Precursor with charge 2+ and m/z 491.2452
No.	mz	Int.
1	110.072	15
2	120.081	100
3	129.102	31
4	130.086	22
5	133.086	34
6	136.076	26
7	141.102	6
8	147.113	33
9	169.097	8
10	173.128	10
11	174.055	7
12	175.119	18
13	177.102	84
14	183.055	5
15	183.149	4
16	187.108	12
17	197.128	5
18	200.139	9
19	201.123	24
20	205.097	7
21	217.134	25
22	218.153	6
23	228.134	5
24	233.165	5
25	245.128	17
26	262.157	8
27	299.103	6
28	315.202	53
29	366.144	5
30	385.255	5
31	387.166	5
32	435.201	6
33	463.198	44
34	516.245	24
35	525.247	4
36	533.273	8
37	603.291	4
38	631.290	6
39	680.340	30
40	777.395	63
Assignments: immonium F (120.081) | y1-18 (129.102) | y1-17 (130.086) | internal-PA-28 (141.102) | y1 (147.113) | internal-PA (169.097) | a2 (177.102) | y2-18 (200.139) | y2-17 (201.123) | b2 (205.097) | internal-FP-28 (217.134) | y2 (218.153) | internal-FP (245.128) | y3 (315.202) | internal-FW[+31.9898] (366.144) | internal-W[+31.9898]PA (387.166) | internal-PFW[+31.9898] (463.198) | y4-17 (516.245) | y4 (533.273) | internal-PFW[+31.9898]PA (631.290) | y5 (680.340) | y6 (777.395)
Call: GFPFW[+31.9898]PAK, probability 0.90
Modifications: dioxidation on W5 | Formula: C50H64N10O11 | Calculated monoisotopic mass: 980.4756 Da | Intensity explained: 77% | Bonds covered: 6 of 7 | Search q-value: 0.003 | Precursor neutral mass: 980.476 Da

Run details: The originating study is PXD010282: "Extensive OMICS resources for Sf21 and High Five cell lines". Organisms in this study: Spodoptera frugiperda and Trichoplusia ni. Recorded for this sample: strain: Sf21; material: cells; extract: tryptic peptides, high pH reversed-phase prefractionated; method: MaxQuant Andromeda peak list, HCD FTMS. Proteins were subjected to digestion with trypsin. Fragments with a clear isotope pattern were recalculated as singly charged ions.